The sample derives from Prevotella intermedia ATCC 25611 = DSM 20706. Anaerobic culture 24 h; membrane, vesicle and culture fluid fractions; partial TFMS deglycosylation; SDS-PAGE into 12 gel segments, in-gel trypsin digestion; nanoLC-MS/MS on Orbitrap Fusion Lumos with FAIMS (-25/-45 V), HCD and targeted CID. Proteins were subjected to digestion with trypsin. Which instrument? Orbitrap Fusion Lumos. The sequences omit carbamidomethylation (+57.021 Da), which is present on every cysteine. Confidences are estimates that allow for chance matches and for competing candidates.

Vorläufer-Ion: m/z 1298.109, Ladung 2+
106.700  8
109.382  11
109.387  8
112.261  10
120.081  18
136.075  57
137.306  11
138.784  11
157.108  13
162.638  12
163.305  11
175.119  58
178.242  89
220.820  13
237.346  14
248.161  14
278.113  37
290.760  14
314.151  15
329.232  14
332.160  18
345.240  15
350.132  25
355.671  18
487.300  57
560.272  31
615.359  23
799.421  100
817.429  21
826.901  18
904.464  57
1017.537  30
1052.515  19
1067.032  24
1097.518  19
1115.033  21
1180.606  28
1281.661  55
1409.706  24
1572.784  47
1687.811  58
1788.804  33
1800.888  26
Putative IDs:
1. GEYNPSFLDYQTYLSW(ox)QPSKR (prob. 0.90)
PTMs: oxidation on W16
Calculated mass: 2594.2078 Da
Bonds covered: 13 of 20
Neutral mass: 2594.203 Da
Order not fixed by the main ion series: G1-Y3, N4-F7, P18-K20
Interpreted peaks:
y6-H2O: 799.421
y1: 175.119
y13: 1687.811
immonium Y: 136.075
y4: 487.300
y7: 904.464
y10: 1281.661
y12: 1572.784
internal-YN: 278.113
internal-PSFLD: 560.272
y8: 1017.537
y9: 1180.606
y14: 1800.888
b3: 350.132
y11: 1409.706
y5: 615.359
y6: 817.429
y18-NH3++: 1115.033
immonium F: 120.081
internal-PSF: 332.160
internal-PSF-H2O: 314.151
y1-H2O: 157.108